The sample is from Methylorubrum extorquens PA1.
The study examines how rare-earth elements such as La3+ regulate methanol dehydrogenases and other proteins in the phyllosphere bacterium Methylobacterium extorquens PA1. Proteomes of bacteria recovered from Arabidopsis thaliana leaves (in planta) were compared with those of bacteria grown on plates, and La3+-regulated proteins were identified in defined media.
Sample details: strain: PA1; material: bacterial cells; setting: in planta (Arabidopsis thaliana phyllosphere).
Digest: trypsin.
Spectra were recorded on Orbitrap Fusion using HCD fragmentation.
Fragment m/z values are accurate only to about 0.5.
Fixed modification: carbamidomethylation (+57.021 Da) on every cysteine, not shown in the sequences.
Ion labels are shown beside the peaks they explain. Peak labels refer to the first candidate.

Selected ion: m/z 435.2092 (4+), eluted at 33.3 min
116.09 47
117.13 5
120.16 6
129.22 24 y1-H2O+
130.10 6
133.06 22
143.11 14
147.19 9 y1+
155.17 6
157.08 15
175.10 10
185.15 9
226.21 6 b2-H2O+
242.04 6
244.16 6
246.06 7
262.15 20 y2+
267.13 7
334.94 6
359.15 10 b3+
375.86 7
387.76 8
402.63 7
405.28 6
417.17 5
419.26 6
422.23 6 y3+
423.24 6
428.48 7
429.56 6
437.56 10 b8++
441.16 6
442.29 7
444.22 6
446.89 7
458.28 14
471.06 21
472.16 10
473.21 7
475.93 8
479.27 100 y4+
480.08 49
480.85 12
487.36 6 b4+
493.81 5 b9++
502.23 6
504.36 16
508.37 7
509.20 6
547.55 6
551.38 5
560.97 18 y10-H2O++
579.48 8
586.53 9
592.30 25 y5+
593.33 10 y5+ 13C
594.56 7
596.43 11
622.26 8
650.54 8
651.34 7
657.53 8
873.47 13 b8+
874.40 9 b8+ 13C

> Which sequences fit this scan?
KDDKIDTGICIGCDK
Confidence: 99%

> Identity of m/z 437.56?
m/z 437.56 is b8++: the first 8 residues (KDDKIDTG), charge 2+.

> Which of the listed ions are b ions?
b3, b4, b8 and b9.